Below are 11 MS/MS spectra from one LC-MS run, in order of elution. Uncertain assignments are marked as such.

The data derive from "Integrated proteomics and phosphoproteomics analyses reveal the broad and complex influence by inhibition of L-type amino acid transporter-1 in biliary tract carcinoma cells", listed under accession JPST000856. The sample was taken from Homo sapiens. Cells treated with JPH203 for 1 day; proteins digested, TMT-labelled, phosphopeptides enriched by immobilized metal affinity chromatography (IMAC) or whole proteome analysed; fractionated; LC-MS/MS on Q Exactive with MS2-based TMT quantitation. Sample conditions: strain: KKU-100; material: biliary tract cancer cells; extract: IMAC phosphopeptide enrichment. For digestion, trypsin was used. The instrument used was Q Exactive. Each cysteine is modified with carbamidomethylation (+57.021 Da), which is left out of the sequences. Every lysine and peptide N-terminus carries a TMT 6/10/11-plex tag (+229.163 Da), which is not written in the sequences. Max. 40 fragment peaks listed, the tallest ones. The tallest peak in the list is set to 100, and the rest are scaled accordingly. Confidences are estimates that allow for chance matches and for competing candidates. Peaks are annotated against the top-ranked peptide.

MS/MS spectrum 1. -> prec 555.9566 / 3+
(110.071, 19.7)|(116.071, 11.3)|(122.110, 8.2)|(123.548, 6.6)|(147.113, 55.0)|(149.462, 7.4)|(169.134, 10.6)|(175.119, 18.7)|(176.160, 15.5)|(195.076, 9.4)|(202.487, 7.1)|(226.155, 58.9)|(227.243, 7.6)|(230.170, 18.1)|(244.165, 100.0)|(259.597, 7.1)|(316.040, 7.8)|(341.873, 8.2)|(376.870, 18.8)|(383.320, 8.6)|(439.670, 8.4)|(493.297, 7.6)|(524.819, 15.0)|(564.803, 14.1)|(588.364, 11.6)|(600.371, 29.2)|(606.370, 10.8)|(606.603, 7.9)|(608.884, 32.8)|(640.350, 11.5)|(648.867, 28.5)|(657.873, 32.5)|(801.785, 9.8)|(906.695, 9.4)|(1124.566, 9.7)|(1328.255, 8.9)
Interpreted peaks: none made
First choice: not identified

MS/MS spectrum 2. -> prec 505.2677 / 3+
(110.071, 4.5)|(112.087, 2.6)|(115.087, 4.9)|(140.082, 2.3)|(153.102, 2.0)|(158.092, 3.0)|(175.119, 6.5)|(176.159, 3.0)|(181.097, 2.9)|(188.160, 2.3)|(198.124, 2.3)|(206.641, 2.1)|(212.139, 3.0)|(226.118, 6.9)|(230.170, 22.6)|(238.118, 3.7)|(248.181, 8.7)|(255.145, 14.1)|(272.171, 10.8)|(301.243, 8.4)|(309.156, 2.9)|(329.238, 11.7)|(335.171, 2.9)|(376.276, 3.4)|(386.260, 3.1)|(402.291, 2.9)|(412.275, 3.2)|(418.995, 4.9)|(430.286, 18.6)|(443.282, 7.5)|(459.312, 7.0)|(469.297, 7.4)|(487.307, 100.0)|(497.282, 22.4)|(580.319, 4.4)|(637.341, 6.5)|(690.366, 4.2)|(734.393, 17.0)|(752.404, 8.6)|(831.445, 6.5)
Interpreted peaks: none made
First choice: no peptide assigned

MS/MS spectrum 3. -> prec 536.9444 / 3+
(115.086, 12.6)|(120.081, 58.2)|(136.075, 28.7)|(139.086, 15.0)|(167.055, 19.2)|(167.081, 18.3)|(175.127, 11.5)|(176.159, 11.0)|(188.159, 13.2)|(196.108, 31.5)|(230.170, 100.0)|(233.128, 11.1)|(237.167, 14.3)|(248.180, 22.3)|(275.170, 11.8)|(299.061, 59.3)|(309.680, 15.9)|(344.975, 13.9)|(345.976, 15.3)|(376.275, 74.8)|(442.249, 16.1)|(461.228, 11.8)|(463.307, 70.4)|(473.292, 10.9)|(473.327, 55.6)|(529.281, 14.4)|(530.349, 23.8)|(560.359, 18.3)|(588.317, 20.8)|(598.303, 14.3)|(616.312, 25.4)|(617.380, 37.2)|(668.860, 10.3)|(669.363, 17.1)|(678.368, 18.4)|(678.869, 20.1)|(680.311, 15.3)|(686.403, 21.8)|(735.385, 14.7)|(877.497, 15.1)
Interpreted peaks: 376.28 -> y1 +K | 473.33 -> y2 +P | 237.17 -> y2^2 | 560.36 -> y3 +S | 617.38 -> y4 +G | 686.40 -> y5-H3PO4 | 230.17 -> whole tag
First choice: LSGSNHS(+79.97)GSPK, probability 0.80

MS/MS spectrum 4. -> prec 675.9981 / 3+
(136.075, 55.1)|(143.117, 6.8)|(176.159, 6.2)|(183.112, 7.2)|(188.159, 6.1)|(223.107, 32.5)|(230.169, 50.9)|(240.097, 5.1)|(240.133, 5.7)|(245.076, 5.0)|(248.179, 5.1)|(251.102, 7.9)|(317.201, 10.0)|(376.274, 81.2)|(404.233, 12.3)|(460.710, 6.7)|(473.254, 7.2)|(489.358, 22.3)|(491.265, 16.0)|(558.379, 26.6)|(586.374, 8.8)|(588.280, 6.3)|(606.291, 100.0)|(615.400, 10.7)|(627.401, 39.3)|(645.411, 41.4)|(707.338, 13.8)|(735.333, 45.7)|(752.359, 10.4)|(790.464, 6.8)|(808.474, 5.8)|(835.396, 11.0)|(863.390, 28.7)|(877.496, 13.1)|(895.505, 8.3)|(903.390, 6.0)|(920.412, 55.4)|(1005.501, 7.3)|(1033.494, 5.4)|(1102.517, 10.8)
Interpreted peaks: 376.27 -> y1 +K | 489.36 -> y2 +L | 317.20 -> b1 +S | 404.23 -> b2 +S | 491.27 -> b3 +S | 606.29 -> b4 +D | 735.33 -> b5 +E | 863.39 -> b6 +Q | 920.41 -> b7 +G | 1033.49 -> b8 +L | 558.38 -> y3-H3PO4 | 645.41 -> y4-H3PO4 | 808.47 -> y5-H3PO4 | 895.51 -> y6-H3PO4 | 473.25 -> b3-H2O | 588.28 -> b4-H2O | 903.39 -> b7-NH3 | 1102.52 -> b9-H2O | 707.34 -> a5 | 835.40 -> a6 | 1005.50 -> a8 | 223.11 -> int(SY-CO) | 245.08 -> int(DE) | 251.10 -> int(SY) | 136.08 -> imm Y | 230.17 -> whole tag
First choice: SSSDEQGLSYSS(+79.97)LK, probability 0.95; else SSSDEQGLSYS(+79.97)SLK, probability 0.05
PTMs: phosphorylation on S12
Intensity explained: 83%
Backbone bonds with an ion: 10 of 13

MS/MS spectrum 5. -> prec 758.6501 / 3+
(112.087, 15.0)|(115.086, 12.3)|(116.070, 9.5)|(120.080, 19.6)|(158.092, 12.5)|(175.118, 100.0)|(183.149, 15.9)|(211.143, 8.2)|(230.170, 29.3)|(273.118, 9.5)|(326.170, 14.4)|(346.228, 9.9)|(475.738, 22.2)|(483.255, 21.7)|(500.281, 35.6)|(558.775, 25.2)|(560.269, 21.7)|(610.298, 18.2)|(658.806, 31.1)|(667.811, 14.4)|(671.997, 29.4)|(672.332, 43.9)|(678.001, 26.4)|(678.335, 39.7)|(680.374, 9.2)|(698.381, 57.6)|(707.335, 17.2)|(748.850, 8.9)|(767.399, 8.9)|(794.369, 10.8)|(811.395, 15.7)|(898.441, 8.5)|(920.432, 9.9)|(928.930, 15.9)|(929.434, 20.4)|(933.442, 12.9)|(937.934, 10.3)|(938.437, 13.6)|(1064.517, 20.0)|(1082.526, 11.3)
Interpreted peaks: 175.12 -> y1 +R | 500.28 -> y4 +PLD | 698.38 -> y6 +PT | 158.09 -> y1-NH3 | 273.12 -> y2-NH3 | 483.26 -> y4-NH3 | 680.37 -> y6-H2O | 767.40 -> y7-H3PO4 | 898.44 -> y8-H3PO4 | 1082.53 -> y10-H3PO4 | 326.17 -> int(PLD) | 112.09 -> imm R-NH3 | 120.08 -> imm F | 230.17 -> whole tag
First choice: M(+15.99)S(+79.97)CFSRPSMS(+79.97)PTPLDR, probability 0.60; else M(+15.99)SCFS(+79.97)RPSMS(+79.97)PTPLDR, probability 0.25

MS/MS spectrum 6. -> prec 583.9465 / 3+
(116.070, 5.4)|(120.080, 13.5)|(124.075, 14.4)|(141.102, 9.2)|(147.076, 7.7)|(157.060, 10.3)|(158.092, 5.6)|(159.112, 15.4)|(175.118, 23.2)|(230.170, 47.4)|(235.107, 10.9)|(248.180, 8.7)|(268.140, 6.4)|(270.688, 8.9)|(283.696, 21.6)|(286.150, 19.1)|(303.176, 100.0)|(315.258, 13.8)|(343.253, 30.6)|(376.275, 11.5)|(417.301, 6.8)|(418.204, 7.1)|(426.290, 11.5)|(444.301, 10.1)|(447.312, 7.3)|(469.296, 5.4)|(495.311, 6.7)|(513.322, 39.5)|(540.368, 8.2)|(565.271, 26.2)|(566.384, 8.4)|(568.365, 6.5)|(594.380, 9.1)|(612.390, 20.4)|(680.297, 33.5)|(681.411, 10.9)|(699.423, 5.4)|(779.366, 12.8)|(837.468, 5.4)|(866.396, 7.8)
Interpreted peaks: 175.12 -> y1 +R | 303.18 -> y2 +Q | 418.20 -> y3 +D | 565.27 -> y4 +F | 680.30 -> y5 +D | 779.37 -> y6 +V | 866.40 -> y7 +S | 343.25 -> b1 +L | 444.30 -> b2 +T | 158.09 -> y1-NH3 | 286.15 -> y2-NH3 | 426.29 -> b2-H2O | 513.32 -> b3-H3PO4 | 612.39 -> b4-H3PO4 | 699.42 -> b5-H3PO4 | 315.26 -> a1 | 120.08 -> imm F | 230.17 -> whole tag
First choice: LTS(+79.97)VSSSVDFDQR, probability 0.75; else LTSVS(+79.97)SSVDFDQR, probability 0.10; else LTSVSS(+79.97)SVDFDQR, probability 0.05

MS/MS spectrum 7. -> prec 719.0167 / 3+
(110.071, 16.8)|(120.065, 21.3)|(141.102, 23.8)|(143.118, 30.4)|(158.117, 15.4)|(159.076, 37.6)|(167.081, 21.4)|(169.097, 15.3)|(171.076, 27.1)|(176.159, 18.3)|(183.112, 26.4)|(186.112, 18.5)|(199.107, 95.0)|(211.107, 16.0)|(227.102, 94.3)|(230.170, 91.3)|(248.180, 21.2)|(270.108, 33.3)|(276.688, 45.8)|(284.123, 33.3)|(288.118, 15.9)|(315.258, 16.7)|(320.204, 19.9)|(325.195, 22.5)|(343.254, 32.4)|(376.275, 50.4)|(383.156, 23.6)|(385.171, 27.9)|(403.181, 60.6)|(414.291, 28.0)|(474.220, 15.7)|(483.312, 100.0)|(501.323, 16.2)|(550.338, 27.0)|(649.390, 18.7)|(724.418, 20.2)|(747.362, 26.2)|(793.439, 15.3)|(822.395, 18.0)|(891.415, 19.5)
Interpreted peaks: none made
First choice: not identified

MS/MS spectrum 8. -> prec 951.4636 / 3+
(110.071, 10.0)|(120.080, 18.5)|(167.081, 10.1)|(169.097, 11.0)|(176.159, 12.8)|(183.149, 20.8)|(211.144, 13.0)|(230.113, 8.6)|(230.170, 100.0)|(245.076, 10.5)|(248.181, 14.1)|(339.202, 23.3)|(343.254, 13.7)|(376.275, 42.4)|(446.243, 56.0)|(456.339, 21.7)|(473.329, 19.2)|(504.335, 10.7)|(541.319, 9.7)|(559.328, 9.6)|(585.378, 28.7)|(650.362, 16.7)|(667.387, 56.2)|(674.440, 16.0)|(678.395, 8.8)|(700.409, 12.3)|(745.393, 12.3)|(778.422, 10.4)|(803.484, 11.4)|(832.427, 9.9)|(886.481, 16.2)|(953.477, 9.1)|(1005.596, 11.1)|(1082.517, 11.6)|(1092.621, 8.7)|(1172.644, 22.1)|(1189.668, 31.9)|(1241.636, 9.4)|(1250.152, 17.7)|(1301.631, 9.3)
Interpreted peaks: 376.28 -> y1 +K | 504.34 -> y2 +Q | 674.44 -> y4 +GI | 803.48 -> y5 +E | 446.24 -> b2 +TD | 559.33 -> b3 +L | 745.39 -> b5 +GE | 832.43 -> b6 +S | 678.40 -> y10-H3PO4^2 | 541.32 -> b3-H2O | 1301.63 -> b11-H3PO4 | 230.17 -> whole tag
First choice: TDLGEST(+79.97)ASLDS(+79.97)IVRDEGIQK, probability 0.55; else TDLGESTAS(+79.97)LDS(+79.97)IVRDEGIQK, probability 0.30

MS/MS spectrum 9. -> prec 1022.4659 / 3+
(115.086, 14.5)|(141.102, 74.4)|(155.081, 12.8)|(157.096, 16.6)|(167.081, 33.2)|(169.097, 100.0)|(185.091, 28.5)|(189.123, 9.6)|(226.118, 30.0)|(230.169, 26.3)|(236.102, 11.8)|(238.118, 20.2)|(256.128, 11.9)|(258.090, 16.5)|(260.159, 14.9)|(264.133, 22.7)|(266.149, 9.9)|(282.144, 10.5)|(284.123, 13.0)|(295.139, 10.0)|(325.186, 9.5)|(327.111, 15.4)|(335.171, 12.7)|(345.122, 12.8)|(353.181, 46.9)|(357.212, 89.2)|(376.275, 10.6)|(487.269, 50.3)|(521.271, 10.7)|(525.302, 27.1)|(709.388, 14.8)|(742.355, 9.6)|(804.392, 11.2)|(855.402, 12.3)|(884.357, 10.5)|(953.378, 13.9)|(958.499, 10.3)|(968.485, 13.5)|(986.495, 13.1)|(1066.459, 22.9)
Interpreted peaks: 189.12 -> y2 +GL | 260.16 -> y3 +A | 357.21 -> y4 +P | 525.30 -> y6 +PA | 709.39 -> y8 +PS | 884.36 -> b6 | 487.27 -> b3-H3PO4 | 953.38 -> b7-H2O | 986.50 -> b8-H3PO4 | 1066.46 -> b8-H2O | 226.12 -> int(PAG) | 238.12 -> int(SPA-H2O) | 256.13 -> int(SPA) | 264.13 -> int(PSP-H2O) | 266.15 -> int(PAP) | 282.14 -> int(PSP) | 327.11 -> int(PCS-H2O) | 345.12 -> int(PCS) | 353.18 -> int(SPAP) | 521.27 -> int(PAPSPA) | 230.17 -> whole tag
First choice: STS(+79.97)PSDSLPCSLAGSPAPS(+79.97)PAPSPAPAGL, probability 0.45; else STS(+79.97)PSDSLPCSLAGS(+79.97)PAPSPAPSPAPAGL, probability 0.10; else ST(+79.97)SPSDSLPCSLAGSPAPS(+79.97)PAPSPAPAGL, probability 0.10; else STS(+79.97)PSDSLPCSLAGSPAPSPAPS(+79.97)PAPAGL, probability 0.05

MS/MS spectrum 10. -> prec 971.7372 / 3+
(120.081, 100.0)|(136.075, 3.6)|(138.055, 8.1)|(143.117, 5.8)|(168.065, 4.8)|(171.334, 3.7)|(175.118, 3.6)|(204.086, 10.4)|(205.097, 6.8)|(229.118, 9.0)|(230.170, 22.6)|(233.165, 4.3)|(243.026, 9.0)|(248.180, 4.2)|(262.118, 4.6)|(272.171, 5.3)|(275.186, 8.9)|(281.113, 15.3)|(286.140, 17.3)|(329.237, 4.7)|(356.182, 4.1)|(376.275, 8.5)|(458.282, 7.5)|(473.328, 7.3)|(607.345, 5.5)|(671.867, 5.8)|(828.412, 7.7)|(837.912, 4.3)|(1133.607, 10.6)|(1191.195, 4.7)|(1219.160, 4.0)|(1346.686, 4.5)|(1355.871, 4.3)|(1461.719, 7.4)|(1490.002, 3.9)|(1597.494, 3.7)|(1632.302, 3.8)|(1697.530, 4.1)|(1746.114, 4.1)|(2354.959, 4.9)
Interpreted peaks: none made
First choice: not identified

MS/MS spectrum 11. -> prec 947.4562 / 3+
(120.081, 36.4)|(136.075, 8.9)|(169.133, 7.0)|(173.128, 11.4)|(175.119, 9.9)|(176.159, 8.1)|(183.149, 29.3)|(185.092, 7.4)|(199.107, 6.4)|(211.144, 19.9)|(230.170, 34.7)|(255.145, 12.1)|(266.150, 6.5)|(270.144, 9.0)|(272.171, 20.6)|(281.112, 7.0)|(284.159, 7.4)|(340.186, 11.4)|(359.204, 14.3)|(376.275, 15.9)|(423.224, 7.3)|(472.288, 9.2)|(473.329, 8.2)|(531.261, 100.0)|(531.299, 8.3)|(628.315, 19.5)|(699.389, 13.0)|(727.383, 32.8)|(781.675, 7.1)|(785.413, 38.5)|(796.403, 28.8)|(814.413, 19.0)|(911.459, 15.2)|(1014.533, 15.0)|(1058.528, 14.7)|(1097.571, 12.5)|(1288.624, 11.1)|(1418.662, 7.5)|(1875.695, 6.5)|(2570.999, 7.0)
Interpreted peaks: 175.12 -> y1 +R | 272.17 -> y2 +P | 359.20 -> y3 +S | 472.29 -> y4 +L | 785.41 -> y7 +PSE | 531.26 -> b3 +EGD | 628.32 -> b4 +P | 727.38 -> b5 +V | 814.41 -> b6 +S | 1014.53 -> b8 +LS | 255.15 -> y2-NH3 | 911.46 -> y9-H3PO4 | 1058.53 -> y10-H3PO4 | 1288.62 -> y12-H3PO4 | 796.40 -> b6-H2O | 1097.57 -> b9-H2O | 699.39 -> a5 | 183.15 -> int(PL-CO) | 185.09 -> int(PS) | 199.11 -> int(TP) | 211.14 -> int(PL) | 266.15 -> int(PVS-H2O) | 284.16 -> int(PVS) | 340.19 -> int(PLE) | 120.08 -> imm F | 230.17 -> whole tag
First choice: EGDPVSLSTPLETEFGS(+79.97)PSELSPR, probability 0.99
PTMs: phosphorylation on S17
Intensity explained: 82%
Backbone bonds with an ion: 10 of 23